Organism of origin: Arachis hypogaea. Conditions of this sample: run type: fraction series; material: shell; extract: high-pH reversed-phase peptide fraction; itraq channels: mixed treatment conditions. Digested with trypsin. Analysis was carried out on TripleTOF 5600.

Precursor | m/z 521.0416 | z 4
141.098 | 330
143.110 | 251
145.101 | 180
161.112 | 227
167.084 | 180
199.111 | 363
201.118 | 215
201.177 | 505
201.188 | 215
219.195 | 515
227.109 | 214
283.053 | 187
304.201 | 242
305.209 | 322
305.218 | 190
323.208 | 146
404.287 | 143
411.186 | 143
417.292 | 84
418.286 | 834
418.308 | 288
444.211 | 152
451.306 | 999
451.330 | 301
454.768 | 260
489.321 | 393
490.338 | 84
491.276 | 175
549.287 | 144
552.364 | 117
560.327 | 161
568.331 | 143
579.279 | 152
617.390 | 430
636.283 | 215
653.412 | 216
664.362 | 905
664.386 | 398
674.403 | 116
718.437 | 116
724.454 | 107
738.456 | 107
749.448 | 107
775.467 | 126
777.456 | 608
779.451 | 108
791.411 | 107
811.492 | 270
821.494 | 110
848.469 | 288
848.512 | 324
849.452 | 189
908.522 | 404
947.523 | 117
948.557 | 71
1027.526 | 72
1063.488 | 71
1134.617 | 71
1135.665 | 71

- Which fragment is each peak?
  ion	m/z
y2	552.36
y3	653.41
y4	724.45
y5	811.49
y6	908.52
y6^2	454.77
y8	1134.62
b3	664.36
b4	777.46
b5	848.47
a4	749.45
int(PEPS)	411.19
intact tag	305.21

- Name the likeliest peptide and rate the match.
  1. (+304.21)-LMDLAVPEPSATTK(+304.21): 99%

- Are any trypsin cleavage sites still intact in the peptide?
  The peptide contains none.

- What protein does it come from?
  Alpha/beta hydrolase fold-3 domain-containing protein (Ahy_A06g030031, A0A445CUY6), residues 234 to 247; it is shared, with other genes numbering 1.

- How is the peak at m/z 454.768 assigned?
  mz=454.768; ion=y6^2; description=the last 6 residues (PSATTK), charge 2+

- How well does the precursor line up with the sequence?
  The calculated m/z equals 521.0498; accordingly, the error equals -15.7 ppm.